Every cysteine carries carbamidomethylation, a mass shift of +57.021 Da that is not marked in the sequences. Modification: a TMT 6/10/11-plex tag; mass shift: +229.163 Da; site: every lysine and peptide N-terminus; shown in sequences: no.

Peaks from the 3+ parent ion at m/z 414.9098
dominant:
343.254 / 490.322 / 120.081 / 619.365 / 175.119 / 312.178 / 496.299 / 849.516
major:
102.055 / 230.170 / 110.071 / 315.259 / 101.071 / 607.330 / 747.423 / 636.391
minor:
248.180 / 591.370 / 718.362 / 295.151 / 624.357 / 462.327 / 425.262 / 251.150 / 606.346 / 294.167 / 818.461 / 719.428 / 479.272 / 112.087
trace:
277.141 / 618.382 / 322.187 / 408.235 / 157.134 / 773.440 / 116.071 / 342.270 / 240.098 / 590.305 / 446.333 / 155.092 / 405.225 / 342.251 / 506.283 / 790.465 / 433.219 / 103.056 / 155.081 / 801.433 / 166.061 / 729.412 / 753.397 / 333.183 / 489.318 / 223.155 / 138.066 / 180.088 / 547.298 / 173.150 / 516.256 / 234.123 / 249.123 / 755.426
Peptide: IFEQALHR
Estimated confidence: 0.99
Elemental formula: C54[13C]4H92N15[15N]O14
Error: -0.6 ppm
Share of listed intensity explained: 82%
Bonds covered: 7 of 7
Residues whose order the peaks leave open: none
What each peak is: 101.071 = Q immonium, 102.055 = E immonium, 110.071 = H immonium, 112.087 = R-NH3 immonium, 120.081 = F immonium, 175.119 = y1, 223.155 = internal LH-CO, 230.170 = whole tag, 251.150 = internal LH, 294.167 = y2-H2O, 295.151 = y2-NH3, 312.178 = y2, 315.259 = a1, 322.187 = internal ALH, 343.254 = b1, 408.235 = y3-NH3, 425.262 = y3, 462.327 = a2, 479.272 = y4-NH3, 490.322 = b2, 496.299 = y4, 591.370 = a3, 607.330 = y5-NH3, 619.365 = b3, 624.357 = y5, 719.428 = a4, 729.412 = b4-H2O, 747.423 = b4, 753.397 = y6, 790.465 = a5, 801.433 = b5-NH3, 818.461 = b5

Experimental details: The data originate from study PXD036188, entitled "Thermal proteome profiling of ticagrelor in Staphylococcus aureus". This sample is of Staphylococcus aureus origin. Recorded for this sample: tmt mix: ticagrelor doses and temperatures (2D thermal proteome profiling). Protease used: trypsin. The instrument used was Q Exactive.